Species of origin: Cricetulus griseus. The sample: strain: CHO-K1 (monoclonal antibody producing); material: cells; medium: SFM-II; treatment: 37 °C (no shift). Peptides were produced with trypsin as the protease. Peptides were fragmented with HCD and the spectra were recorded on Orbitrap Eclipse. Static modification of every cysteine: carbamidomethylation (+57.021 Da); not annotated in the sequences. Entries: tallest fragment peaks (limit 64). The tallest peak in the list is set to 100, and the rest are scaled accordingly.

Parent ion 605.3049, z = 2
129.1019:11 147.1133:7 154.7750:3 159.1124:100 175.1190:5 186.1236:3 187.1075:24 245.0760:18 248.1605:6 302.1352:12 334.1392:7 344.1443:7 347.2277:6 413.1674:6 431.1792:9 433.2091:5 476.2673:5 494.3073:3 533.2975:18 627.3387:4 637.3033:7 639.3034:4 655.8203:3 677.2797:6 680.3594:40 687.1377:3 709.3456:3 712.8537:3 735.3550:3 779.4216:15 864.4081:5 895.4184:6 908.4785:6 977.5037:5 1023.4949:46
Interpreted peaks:
  129.1019 y1-H2O
  147.1133 y1
  159.1124 a2
  187.1075 b2
  245.0760 int(DE)
  248.1605 y2
  302.1352 b3
  334.1392 int(FGE)
  344.1443 int(VDE)
  347.2277 y3
  413.1674 b4-H2O
  431.1792 b4
  433.2091 int(EVFG)
  476.2673 y4
  533.2975 y5
  680.3594 y6
  779.4216 y7
  908.4785 y8
  1023.4949 y9
Proposed sequence: SVDEVFGEVTK
Conf.: firm, 99%
Chemical formula: C53H84N12O20
Monoisotopic mass: 1208.5925 Da
Error: +2.3 ppm
Intensity explained: 84%
Bond coverage: 9 of 10
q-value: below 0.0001
Protein: UMP-CMP kinase (Cmpk1, A0A9J7FEN5)
Residues: 238-248
Taxon: Cricetulus griseus
Order taken from the database: S1-V2